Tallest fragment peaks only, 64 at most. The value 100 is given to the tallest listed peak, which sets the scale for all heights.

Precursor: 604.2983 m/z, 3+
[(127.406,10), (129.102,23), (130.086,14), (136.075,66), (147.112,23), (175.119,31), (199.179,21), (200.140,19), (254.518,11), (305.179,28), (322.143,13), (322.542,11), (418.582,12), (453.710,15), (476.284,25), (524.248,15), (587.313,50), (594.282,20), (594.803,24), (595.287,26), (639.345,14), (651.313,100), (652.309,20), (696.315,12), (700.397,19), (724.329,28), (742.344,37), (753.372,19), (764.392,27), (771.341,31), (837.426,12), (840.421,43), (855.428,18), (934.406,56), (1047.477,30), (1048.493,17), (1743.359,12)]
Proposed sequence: GVM(ox)HTTAGYLLGAAM(ox)TGK [highly likely]
Modified residues: oxidation on M3 and oxidation on M15; Formula: C77H127N21O25S2; Theoretical neutral mass: 1809.8753 Da; Error: -1.3 ppm; Intensity explained: 55%; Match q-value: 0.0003; From protein: Acetyl-coenzyme A synthetase (ASPBRDRAFT_43884, A0A1L9UH34); Observed mass: 1809.873 Da; Stretches of unproven order: G1-T6, A7-G8, A13-M15, T16-G17
What each peak is: a2 (129.102), y1-NH3 (130.086), imm(Y) (136.075), y1 (147.112), y3 (305.179), b6^2 (322.143), b10^2 (524.248), y7-CH4SO (587.313), y6 (594.282), y7 (651.313), b7-H2O (696.315), y8-CH4SO (700.397), y8 (764.392), b8 (771.341), b9 (934.406), b10 (1047.477)

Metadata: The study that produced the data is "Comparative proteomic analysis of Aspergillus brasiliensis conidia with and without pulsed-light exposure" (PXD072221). The sample was obtained from Aspergillus brasiliensis CBS 101740. Recorded for this sample: strain: CBS 101740; material: conidia; treatment: pulsed light; dose: 1.24 J/cm2. Protease for the digest: trypsin. Note that the instrument was Q Exactive HF.